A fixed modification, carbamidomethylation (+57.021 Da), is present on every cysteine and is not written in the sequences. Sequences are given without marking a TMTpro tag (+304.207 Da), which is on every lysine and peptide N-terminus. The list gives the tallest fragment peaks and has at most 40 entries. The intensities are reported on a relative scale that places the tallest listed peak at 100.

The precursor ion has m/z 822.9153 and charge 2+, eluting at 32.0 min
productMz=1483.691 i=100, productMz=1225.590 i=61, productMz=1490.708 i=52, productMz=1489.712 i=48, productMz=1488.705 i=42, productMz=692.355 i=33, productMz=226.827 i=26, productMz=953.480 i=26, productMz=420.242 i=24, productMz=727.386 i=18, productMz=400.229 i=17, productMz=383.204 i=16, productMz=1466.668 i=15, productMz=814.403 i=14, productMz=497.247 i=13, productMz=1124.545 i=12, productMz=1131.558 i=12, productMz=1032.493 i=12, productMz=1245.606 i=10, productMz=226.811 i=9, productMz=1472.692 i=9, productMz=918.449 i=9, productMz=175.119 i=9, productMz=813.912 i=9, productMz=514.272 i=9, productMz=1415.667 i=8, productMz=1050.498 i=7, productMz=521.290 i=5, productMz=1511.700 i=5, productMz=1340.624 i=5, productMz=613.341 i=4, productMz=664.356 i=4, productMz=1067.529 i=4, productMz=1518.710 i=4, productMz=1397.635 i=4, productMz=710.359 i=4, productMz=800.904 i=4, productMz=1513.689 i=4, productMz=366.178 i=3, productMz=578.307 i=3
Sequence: DTGNPENVNPQR
Match probability: 99%
Modified residues: only the fixed ones | Formula: C61[13C]7H110N20[15N]2O25 | Error: -1.7 ppm | Share of listed intensity explained: 50% | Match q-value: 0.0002 | Precursor neutral mass: 1643.816 Da | Order not fixed by the main ion series: P5-E6, P10-Q11
Ions assigned:
productMz=1483.691 i=100 assignment=n/a, productMz=1225.590 i=61 assignment=y11, productMz=1490.708 i=52 assignment=n/a, productMz=1489.712 i=48 assignment=n/a, productMz=1488.705 i=42 assignment=n/a, productMz=692.355 i=33 assignment=b4, productMz=226.827 i=26 assignment=n/a, productMz=953.480 i=26 assignment=y8, productMz=420.242 i=24 assignment=b1, productMz=727.386 i=18 assignment=y6, productMz=400.229 i=17 assignment=y3, productMz=383.204 i=16 assignment=y3-NH3, productMz=1466.668 i=15 assignment=n/a, productMz=814.403 i=14 assignment=precursor-NH3++, productMz=497.247 i=13 assignment=y4-NH3, productMz=1124.545 i=12 assignment=y10, productMz=1131.558 i=12 assignment=b8, productMz=1032.493 i=12 assignment=b7, productMz=1245.606 i=10 assignment=b9, productMz=226.811 i=9 assignment=n/a, productMz=1472.692 i=9 assignment=n/a, productMz=918.449 i=9 assignment=b6, productMz=175.119 i=9 assignment=y1, productMz=813.912 i=9 assignment=precursor-H2O++, productMz=514.272 i=9 assignment=y4, productMz=1415.667 i=8 assignment=n/a, productMz=1050.498 i=7 assignment=y9-NH3, productMz=521.290 i=5 assignment=b2, productMz=1511.700 i=5 assignment=n/a, productMz=1340.624 i=5 assignment=n/a, productMz=613.341 i=4 assignment=y5, productMz=664.356 i=4 assignment=a4, productMz=1067.529 i=4 assignment=y9, productMz=1518.710 i=4 assignment=n/a, productMz=1397.635 i=4 assignment=n/a, productMz=710.359 i=4 assignment=y6-NH3, productMz=800.904 i=4 assignment=n/a, productMz=1513.689 i=4 assignment=n/a, productMz=366.178 i=3 assignment=n/a, productMz=578.307 i=3 assignment=b3

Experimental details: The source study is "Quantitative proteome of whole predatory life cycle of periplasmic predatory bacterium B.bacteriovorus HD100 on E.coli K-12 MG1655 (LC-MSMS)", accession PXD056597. This sample is of Bdellovibrio bacteriovorus HD100 origin. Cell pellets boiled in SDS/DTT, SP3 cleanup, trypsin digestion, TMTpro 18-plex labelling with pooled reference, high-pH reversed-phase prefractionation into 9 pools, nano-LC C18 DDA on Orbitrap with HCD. Experimental condition: strain: HD100 and K-12 MG1655; material: cell pellet; genotype: wild type; medium: Ca/HEPES buffer. Cleaved with trypsin. Which instrument? Orbitrap Fusion Lumos.